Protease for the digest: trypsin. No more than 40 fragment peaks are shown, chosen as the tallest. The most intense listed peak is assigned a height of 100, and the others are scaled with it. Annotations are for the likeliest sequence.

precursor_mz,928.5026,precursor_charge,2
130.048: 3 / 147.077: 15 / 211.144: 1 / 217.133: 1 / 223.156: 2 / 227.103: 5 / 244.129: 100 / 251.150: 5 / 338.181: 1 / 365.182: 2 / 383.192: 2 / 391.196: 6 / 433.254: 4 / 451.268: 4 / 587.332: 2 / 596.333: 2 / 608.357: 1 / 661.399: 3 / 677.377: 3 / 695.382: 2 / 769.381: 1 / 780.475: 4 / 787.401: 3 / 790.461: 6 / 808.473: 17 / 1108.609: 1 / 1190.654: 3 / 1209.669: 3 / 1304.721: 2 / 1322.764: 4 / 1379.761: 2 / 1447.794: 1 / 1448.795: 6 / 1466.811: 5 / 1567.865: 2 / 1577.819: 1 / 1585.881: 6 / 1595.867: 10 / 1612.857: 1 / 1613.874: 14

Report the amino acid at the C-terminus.
Glutamine, written Q.

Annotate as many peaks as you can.
147.077 → y1+ +Q
244.129 → y2+ +P
391.196 → y3+ +F
251.150 → b2+ +HL
338.181 → b3+ +S
451.268 → b4+ +L
661.399 → b6+ +PL
808.473 → b7+ +F
1612.857 → b15+
130.048 → y1-NH3+
227.103 → y2-NH3+
433.254 → b4-H2O+
790.461 → b7-H2O+
1190.654 → b11-H2O+
1447.794 → b14-H2O+
223.156 → a2+
780.475 → a7+
211.144 → int(LP)

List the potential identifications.
1) HLSLPLFPTTTIGSFPQ (secure, 99%)

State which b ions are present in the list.
b2, b3, b4, b6, b7 and b15.

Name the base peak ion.
The peak at m/z 244.129 is assigned to y2+, which represents the last 2 residues (PQ), charge 1+.